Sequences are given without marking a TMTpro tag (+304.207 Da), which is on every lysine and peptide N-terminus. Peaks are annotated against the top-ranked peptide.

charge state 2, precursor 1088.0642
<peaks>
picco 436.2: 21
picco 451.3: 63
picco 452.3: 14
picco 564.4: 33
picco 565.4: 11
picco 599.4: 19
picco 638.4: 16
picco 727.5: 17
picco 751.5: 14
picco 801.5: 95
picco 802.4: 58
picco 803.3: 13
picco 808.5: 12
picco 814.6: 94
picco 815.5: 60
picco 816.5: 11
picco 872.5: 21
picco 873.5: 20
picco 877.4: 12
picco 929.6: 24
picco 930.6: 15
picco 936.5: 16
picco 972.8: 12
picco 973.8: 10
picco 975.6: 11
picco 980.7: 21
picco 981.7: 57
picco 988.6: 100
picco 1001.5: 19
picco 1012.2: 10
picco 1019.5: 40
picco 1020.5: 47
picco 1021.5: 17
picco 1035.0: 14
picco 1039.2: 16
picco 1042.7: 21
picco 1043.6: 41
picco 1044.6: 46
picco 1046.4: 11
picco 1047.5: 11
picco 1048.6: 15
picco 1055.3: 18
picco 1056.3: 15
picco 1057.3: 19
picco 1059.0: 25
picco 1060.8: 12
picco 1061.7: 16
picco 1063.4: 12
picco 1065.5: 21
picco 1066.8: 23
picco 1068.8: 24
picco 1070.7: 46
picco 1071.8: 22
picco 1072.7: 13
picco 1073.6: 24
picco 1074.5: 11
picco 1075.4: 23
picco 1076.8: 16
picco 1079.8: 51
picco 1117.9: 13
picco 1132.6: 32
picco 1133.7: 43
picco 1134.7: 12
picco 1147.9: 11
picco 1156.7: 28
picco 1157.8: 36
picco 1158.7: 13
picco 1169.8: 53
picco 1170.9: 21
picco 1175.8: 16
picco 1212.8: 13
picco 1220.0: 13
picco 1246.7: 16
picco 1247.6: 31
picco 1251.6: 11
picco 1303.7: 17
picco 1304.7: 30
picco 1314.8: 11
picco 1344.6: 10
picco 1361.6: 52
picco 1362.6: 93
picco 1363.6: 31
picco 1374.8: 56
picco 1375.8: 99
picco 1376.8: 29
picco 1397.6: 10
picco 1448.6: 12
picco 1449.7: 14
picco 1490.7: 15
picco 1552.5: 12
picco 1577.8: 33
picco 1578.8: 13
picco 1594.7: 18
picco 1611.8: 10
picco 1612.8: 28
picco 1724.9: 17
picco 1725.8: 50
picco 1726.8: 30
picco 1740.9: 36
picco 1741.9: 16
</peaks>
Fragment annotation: b1 = 436.2, y1 = 451.3, y1 13C = 452.3, y2 = 564.4, y2 13C = 565.4, b2 = 599.4, y3 = 727.5, b4 = 801.5, b4 13C = 802.4, y4 = 814.6, y4 13C = 815.5, b5 = 872.5, y5 = 929.6, y5 13C = 930.6, b6-H2O = 1001.5, b6 = 1019.5, y6 = 1043.6, b7 = 1132.6, y7 = 1156.7, b8 = 1246.7, y8 = 1303.7, b9-NH3 = 1344.6, b9 = 1361.6, y9 = 1374.8, b10 = 1448.6, b11-NH3 = 1594.7, b11 = 1611.8, b12 = 1724.9
Hits:
  MYSDAFLNDSYLK (99%)
PTMs: only the fixed ones | Error: -3.5 ppm | Cleavages seen: 11 of 12 | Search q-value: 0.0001 | Precursor neutral mass: 2174.114 Da

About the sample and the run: Sample source (organism): Homo sapiens. Sample conditions: strain: HEK293T; material: cultured cells; extract: AHA-labelled newly synthesized proteins, streptavidin enrichment. Proteolytic enzyme: trypsin. MS instrument: Orbitrap Fusion Lumos | fragmentation: CID. Low-resolution MS/MS; allow 0.5 m/z on fragment masses.